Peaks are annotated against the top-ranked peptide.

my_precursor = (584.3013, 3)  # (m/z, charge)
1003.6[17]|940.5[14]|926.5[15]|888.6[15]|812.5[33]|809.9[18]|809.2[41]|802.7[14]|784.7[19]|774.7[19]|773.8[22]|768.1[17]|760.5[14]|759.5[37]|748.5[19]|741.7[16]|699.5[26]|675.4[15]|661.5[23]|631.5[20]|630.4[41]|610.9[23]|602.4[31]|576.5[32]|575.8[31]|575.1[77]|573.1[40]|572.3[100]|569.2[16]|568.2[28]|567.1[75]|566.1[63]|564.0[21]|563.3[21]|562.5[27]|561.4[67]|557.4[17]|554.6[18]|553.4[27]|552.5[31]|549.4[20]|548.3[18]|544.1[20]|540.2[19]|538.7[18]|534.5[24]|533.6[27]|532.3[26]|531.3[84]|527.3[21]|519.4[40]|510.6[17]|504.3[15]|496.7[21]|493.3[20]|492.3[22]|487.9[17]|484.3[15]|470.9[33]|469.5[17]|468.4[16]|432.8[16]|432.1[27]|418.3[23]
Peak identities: 418.3 (y4) | 531.3 (y5) | 630.4 (y6) | 759.5 (y7) | 888.6 (y8) | 1003.6 (y9) | 576.5 (b5) | 748.5 (b7) | 496.7 (b9(2+)) | 561.4 (b10(2+)) | 610.9 (b11(2+)) | 532.3 (y5 isotope) | 631.5 (y6 isotope) | 760.5 (y7 isotope)
Best hit: YGKLNATDEEVIEAAK
Chance of being right: 99%
Close rivals: none found
Chemical formula: C76H123N19O28
Monoisotopic mass: 1749.8785 Da
Bonds covered: 7 of 15
Stretches of unproven order: Y1-N5, A6-T7, E13-K16

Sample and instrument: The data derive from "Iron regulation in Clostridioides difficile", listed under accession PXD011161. Sampled organism(s): Clostridioides difficile 050-P50-2011. Cells lysed by sonication in urea/thiourea/CHAPS buffer, acetone precipitation, SDS-PAGE with lanes cut into 10 slices, in-gel trypsin digestion; nanoLC (self-packed C18, 80 min acetic acid/acetonitrile gradient) on an Orbitrap Elite. Experimental condition: material: cells (cytoplasmic proteome); genotype: wild type; treatment: low iron; dose: 0.2 µM iron; time: exponential growth phase; medium: Clostridium difficile minimal medium (CDMM). Proteolytic enzyme: trypsin. The instrument was LTQ Orbitrap Elite, and the fragmentation method was CID. Low-resolution MS/MS; allow 0.5 m/z on fragment masses.